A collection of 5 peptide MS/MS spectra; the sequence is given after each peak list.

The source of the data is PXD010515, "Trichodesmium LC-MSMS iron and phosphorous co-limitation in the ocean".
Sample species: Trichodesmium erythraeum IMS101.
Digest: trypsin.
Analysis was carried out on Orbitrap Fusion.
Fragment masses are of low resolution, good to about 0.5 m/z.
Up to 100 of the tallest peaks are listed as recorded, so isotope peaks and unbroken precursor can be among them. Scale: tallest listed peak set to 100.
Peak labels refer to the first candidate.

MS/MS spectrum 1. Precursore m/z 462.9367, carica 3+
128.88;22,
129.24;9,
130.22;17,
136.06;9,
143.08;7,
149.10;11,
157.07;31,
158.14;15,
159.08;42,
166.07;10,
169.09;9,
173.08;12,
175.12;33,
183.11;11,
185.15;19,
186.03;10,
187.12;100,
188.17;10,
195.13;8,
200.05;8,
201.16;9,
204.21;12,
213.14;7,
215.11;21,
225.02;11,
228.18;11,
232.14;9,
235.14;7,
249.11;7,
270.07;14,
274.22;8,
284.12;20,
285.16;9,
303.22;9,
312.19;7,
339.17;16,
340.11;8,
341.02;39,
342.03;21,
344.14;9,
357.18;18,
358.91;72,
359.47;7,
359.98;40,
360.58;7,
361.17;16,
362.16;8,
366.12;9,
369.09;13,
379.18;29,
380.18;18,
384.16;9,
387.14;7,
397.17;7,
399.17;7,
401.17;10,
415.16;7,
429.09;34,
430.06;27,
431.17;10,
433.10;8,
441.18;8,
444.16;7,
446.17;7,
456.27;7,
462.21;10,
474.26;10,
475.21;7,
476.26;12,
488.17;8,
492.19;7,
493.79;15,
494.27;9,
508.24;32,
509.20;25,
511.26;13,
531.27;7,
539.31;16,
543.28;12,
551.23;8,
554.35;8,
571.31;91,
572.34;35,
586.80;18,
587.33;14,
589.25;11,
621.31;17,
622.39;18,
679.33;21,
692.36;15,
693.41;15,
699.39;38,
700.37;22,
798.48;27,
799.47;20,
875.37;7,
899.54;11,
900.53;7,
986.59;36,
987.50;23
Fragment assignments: y1 175.12, y3 361.17, y4 474.26, y5 571.31, y6 699.39, y7 798.48, y8 899.54, y9 986.59, y9 2+ 493.79, y10 2+ 543.28, y11 2+ 586.80, b2 215.11, b4 401.17, b5 488.17, b6 589.25, y1-H2O 157.07, y3-NH3 344.14, y4-H2O 456.27, y5-NH3 554.35, b3-H2O 284.12, a2 187.12, a3 274.22, y5 isotope 572.34, y6 isotope 700.37, y8 isotope 900.53, y9 isotope 987.50
Call: TLSVSTVKPLGER (very high, 99%)
Chemical formula: C60H107N17O20
Mass error: +0.3 ppm
Share of listed intensity explained: 37%
Measured neutral mass: 1385.788 Da

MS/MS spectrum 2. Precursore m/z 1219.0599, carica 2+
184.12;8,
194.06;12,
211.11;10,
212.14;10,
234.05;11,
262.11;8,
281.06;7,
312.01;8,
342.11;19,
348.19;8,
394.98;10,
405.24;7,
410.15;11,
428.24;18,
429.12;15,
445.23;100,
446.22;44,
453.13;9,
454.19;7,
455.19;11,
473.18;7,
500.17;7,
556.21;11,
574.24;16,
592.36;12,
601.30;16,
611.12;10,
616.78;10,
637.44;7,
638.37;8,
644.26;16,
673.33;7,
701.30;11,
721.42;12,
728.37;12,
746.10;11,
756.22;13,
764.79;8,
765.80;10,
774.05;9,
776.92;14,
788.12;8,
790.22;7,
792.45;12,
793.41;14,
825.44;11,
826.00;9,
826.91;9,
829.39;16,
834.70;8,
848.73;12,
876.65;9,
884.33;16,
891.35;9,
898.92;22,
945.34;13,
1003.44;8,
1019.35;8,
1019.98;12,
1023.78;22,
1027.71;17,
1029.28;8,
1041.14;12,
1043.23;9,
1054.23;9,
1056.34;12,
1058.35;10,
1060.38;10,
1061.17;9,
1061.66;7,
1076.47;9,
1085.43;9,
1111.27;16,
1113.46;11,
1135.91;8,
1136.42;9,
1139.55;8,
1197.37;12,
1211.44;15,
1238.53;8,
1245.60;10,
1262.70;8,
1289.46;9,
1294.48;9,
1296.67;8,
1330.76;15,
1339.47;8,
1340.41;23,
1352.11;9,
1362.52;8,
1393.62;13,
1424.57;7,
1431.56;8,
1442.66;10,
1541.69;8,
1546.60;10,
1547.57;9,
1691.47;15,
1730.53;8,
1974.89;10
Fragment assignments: y2 234.05, y3 348.19, y4 445.23, y5 574.24, y6 721.42, y7 792.45, y9 1019.35, y10 1076.47, y12 1294.48, b8 790.22, b10 1056.34, b15 1546.60, y4-NH3 428.24, y5-H2O 556.21, b4-NH3 342.11, b5-NH3 455.19, b6-H2O 601.30, b19-H2O 1974.89, y8 or a9 891.35, b15 isotope 1547.57
Call: EGN[Deamidated]GLFNGEHSAFGQVAFEPNSK (high, 85%); or EGNGLFN[Deamidated]GEHSAFGQVAFEPNSK (very low, 5%)
Chemical formula: C107H153N29O37
Mass error: +2.9 ppm
Share of listed intensity explained: 26%
Measured neutral mass: 2436.105 Da

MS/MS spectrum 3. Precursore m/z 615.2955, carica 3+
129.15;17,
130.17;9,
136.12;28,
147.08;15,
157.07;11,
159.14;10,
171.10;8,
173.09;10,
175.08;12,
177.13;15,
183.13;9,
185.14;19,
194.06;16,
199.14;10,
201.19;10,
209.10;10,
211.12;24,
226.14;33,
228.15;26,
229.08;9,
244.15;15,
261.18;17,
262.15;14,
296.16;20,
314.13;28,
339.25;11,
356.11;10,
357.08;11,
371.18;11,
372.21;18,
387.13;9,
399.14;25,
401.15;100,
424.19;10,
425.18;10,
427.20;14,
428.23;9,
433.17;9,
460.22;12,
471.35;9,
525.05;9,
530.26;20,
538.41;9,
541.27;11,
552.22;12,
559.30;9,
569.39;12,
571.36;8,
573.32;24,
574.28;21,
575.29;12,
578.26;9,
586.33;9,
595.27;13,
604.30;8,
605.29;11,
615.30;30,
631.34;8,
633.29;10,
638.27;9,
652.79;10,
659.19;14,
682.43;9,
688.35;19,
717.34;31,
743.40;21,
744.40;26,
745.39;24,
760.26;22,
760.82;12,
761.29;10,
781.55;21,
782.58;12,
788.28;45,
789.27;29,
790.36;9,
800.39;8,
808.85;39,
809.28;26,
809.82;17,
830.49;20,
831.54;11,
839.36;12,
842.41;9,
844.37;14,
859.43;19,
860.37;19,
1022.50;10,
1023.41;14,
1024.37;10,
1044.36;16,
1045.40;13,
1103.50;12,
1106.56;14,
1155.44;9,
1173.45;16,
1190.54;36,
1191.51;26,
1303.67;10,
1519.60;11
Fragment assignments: y1 147.08, y2 261.18, y4 460.22, y5 573.32, y6 688.35, y7 839.36, y9 1103.50, y9 2+ 552.22, y10 1190.54, y11 1303.67, y13 1519.60, y13 2+ 760.26, y14 2+ 808.85, b2 228.15, b5 541.27, b8 842.41, y1-H2O 129.15, y2-NH3 244.15, y3-NH3 372.21, b2-NH3 211.12, y3-H2O or b7 2+ 371.18, Y immonium 136.12, y10 isotope 1191.51
Call: VQPSELSTYEDLAQNK, carrying a sodium ion in place of a proton (+21.982 Da) at an undetermined site (high, 90%)
Measured neutral mass: 1842.865 Da

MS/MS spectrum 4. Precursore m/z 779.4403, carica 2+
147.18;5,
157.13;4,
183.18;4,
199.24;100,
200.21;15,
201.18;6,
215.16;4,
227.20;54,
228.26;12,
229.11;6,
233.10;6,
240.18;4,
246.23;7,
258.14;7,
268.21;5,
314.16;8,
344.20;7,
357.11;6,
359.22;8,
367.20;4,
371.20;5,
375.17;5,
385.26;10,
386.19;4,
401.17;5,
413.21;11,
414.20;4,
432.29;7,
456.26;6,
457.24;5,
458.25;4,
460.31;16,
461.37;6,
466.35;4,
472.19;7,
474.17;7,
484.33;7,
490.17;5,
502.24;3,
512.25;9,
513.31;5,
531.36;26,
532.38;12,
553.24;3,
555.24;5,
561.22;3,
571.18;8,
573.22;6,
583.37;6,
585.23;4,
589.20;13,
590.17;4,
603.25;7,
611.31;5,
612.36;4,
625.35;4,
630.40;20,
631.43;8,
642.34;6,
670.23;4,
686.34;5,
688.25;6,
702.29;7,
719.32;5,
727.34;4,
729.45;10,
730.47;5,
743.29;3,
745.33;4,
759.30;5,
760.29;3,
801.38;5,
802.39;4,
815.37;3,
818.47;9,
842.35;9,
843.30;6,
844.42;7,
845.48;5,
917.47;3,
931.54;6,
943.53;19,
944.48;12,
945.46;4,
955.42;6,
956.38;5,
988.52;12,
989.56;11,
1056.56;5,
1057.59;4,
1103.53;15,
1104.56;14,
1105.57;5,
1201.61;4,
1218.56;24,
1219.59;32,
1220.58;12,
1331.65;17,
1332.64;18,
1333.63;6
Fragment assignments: y1 147.18, y2 246.23, y3 359.22, y4 460.31, y5 531.36, y6 630.40, y7 729.45, y8 844.42, y9 931.54, y10 988.52, y11 1103.53, y12 1218.56, y13 1331.65, b2 227.20, y12-NH3 1201.61, a2 199.24, a7 686.34, a8 801.38, y4 isotope 461.37, y5 isotope 532.38, y6 isotope 631.43, y7 isotope 730.47, y13 isotope 1332.64
Call: IIIDDGSDVVATLVK (very high, 99%)
Chemical formula: C69H120N16O24
Mass error: -0.1 ppm
Share of listed intensity explained: 43%
Measured neutral mass: 1556.866 Da

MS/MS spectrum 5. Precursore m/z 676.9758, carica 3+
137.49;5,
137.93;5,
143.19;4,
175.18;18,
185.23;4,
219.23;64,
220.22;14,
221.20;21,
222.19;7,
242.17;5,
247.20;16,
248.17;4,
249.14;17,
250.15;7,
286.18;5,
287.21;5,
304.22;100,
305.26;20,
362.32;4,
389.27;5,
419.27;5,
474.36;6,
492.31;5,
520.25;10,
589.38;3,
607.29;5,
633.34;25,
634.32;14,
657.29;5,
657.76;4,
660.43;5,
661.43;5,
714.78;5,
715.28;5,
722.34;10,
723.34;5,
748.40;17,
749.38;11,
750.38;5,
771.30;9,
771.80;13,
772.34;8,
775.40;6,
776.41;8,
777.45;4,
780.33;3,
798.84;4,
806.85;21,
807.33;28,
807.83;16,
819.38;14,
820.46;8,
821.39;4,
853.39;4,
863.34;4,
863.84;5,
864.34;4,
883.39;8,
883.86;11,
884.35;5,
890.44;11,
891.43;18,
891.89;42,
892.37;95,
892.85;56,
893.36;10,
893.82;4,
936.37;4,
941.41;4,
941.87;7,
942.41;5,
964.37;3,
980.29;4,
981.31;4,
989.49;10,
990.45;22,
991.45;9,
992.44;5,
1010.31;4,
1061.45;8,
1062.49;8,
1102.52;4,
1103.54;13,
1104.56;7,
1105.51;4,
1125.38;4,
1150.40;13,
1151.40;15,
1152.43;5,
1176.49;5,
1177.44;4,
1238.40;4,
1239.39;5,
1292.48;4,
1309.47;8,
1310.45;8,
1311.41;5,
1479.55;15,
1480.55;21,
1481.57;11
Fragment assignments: y1 175.18, y3 419.27, y4 520.25, y5 633.34, y6 748.40, y7 819.38, y8 2+ 474.36, y9 1061.45, y10 1176.49, y11 2+ 657.29, y12 2+ 714.78, y13 2+ 771.80, y14 2+ 807.33, y16 2+ 892.37, y17 2+ 941.41, b2 247.20, b8 853.39, a2 219.23, a4 389.27, y2 or b3 304.22, y7 isotope 820.46, y10 isotope 1177.44
Call: FVGLALDDDNQADLTDER with a sodium ion in place of a proton (+21.982 Da); the site is not settled (high, 90%)
Measured neutral mass: 2027.906 Da